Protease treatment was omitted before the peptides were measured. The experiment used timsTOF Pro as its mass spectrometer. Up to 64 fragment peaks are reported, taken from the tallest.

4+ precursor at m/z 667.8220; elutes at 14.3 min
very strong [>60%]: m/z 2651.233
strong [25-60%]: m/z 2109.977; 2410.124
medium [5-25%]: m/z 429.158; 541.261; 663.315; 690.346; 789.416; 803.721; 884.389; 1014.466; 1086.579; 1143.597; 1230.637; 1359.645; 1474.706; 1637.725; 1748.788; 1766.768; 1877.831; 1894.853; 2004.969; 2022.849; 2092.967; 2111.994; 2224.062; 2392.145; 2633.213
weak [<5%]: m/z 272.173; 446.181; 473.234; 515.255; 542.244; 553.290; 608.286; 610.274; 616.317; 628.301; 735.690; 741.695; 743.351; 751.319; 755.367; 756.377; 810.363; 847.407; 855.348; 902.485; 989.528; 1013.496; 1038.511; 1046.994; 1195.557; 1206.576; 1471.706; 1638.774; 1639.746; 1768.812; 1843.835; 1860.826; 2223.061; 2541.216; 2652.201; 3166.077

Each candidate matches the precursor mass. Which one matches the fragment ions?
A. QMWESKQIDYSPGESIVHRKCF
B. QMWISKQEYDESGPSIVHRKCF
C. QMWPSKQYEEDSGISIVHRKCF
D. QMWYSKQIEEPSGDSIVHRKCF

B. b and y ions matched in the spectrum: 11 for A, 17 for B, 11 for C and 12 for D.

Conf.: 99%
Matched peaks: b_3-NH3 at 429.158; b_3 at 446.181; internal SKQE at 473.234; b_4-H2O at 541.261; b_4-NH3 at 542.244; y_4 at 553.290; b_5-H2O at 628.301; parent-H2O(4+) at 663.315; y_5 at 690.346; y_19(3+) at 741.695; b_6-H2O at 756.377; y_6 at 789.416; y_20(3+) at 803.721; y_21(3+) at 847.407; y_7 at 902.485; y_8 at 989.528; b_8-H2O at 1013.496; b_8-NH3 at 1014.466; y_18-NH3(2+) at 1046.994; y_9 at 1086.579; y_10 at 1143.597; y_11 at 1230.637; y_13 at 1474.706; y_15-H2O at 1748.788; b_15 at 1766.768; y_16-NH3 at 1877.831; y_16 at 1894.853; y_17-H2O at 2004.969; y_18-NH3 at 2092.967; y_18 at 2109.977; y_19 at 2223.061; y_20-NH3 at 2392.145